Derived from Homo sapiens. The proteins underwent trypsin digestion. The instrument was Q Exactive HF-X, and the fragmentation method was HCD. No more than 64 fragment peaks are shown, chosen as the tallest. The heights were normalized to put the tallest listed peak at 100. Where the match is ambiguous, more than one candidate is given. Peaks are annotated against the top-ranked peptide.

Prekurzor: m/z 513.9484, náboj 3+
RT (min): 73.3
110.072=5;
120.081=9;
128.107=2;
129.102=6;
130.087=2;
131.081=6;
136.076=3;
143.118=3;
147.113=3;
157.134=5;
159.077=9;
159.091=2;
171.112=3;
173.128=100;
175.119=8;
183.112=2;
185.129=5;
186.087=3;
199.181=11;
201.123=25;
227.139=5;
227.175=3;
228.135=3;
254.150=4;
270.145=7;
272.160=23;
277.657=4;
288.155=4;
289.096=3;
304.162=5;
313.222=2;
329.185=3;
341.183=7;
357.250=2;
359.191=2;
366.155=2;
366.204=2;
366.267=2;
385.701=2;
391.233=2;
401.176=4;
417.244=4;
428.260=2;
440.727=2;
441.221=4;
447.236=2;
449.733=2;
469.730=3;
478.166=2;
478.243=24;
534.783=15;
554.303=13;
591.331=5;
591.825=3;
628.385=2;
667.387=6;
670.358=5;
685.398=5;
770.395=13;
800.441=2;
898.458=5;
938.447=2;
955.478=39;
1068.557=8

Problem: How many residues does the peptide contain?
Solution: Its length is 14 residues.

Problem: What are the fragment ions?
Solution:
- 175.119: y1 +R
- 304.162: y2 +E
- 417.244: y3 +I
- 554.303: y4 +H
- 277.657: y4++
- 667.387: y5 +I
- 770.395: y6 +C
- 385.701: y6++
- 898.458: y7 +Q
- 449.733: y7++
- 955.478: y8 +G
- 478.243: y8++
- 1068.557: y9 +I
- 534.783: y9++
- 591.331: y10++ +L
- 670.358: y12++ +SA
- 201.123: b2 +SL
- 288.155: b3 +S
- 359.191: b4 +A
- 440.727: y7-H2O++
- 441.221: y7-NH3++
- 938.447: y8-NH3
- 469.730: y8-NH3++
- 183.112: b2-H2O
- 270.145: b3-H2O
- 341.183: b4-H2O
- 173.128: a2
- 131.081: internal SA-CO
- 143.118: internal IG-CO
- 157.134: internal AL-CO
- 159.077: internal SA
- 171.112: internal IG
- 185.129: internal AL
- 186.087: internal GQ
- 199.181: internal LI-CO
- 227.175: internal LI
- 254.150: internal LSA-H2O
- 272.160: internal LSA
- 289.096: internal GQC
- 110.072: Imm-H

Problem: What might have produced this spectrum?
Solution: SLSALIGQCIHIER - high, 99%

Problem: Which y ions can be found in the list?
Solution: y1, y2, y3, y4, y5, y6, y7, y8, y9, y10 and y12.

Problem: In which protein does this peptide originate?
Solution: Retrotransposon-derived protein PEG10 (PEG10, Q86TG7), residues 226 to 239.